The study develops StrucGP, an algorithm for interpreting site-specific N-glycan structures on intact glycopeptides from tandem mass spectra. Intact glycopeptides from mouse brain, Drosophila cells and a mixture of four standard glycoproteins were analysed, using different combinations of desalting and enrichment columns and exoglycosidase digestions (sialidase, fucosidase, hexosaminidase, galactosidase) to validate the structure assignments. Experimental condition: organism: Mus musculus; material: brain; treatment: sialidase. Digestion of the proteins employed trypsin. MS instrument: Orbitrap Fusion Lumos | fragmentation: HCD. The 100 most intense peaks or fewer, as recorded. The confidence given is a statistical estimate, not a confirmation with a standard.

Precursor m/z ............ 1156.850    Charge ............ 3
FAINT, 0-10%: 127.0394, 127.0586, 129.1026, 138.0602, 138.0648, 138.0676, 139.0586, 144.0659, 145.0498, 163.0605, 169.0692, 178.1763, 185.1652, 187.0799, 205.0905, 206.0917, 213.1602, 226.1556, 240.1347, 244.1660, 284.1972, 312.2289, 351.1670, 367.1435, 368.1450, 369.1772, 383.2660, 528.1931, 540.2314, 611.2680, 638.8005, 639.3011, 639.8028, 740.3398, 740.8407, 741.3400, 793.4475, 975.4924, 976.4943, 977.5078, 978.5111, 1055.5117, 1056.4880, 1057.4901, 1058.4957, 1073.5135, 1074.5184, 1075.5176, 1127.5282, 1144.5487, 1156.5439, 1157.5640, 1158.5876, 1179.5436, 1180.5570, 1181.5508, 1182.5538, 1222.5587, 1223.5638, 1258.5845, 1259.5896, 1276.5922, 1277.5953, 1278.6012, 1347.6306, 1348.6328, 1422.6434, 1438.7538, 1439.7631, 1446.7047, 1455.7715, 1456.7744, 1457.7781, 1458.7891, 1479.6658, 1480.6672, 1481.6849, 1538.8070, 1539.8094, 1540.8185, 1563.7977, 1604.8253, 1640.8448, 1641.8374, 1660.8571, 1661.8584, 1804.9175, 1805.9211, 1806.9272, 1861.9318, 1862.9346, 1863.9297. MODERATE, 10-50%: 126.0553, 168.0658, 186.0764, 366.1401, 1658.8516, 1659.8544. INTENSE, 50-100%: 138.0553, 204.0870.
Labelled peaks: oxonium HexNAc fragment = 138.0553, oxonium HexNAc = 204.0870, oxonium HexNAc-2H2O = 168.0658, oxonium HexNAc-H2O = 186.0764, oxonium HexHexNAc = 366.1401, Y1 = 1658.8516, Y1 M+1 = 1659.8544, Y0 = 1455.7715, oxonium HexNAc fragment = 144.0659, Y0 M+1 = 1456.7744, oxonium HexNAc M+1 = 205.0905, Y1 M+2 = 1660.8571, y10 = 1073.5135, y10-17 = 1056.4880, b2 = 213.1602, oxonium HexHexNAc M+1 = 367.1435, b3 = 312.2289, Y0 M+2 = 1457.7781, oxonium HexNAc-2H2O M+1 = 169.0692, y1-18 = 129.1026, y10 M+1 = 1074.5184, Y2 = 1861.9318, y10-17 M+1 = 1057.4901, Y2 M+1 = 1862.9346, oxonium HexNAc-H2O M+1 = 187.0799, Y1 M+3 = 1661.8584, b4 = 383.2660, Y1+Fuc = 1804.9175, Y1+Fuc M+1 = 1805.9211, a2 = 185.1652, y11 = 1144.5487, Y2 M+2 = 1863.9297, int(PPSEEA) = 611.2680, y10 M+2 = 1075.5176, oxonium HexNAc M+2 = 206.0917, int(PPSEE) = 540.2314, Y0 M+3 = 1458.7891, oxonium HexHexNAc M+2 = 368.1450, y10-17 M+2 = 1058.4957, Y1+Fuc M+2 = 1806.9272, int(LVA) = 284.1972
Candidate: VLVAPPSEEAN[+2012.7454]TTK 90%
PTMs: an N-glycan of composition HexNAc6Hex4Fuc1 on N11
Calculated monoisotopic mass: 3467.5071 Da
Matched intensity: 75%
Backbone bonds with an ion: 3 of 13
Protein match: Excitatory amino acid transporter 2 (Slc1a2, P43006)
Protein positions: 195-208
Taxon: Mus musculus
Measured neutral mass: 3467.528 Da
Order not fixed by the main ion series: V1-L2, P5-K14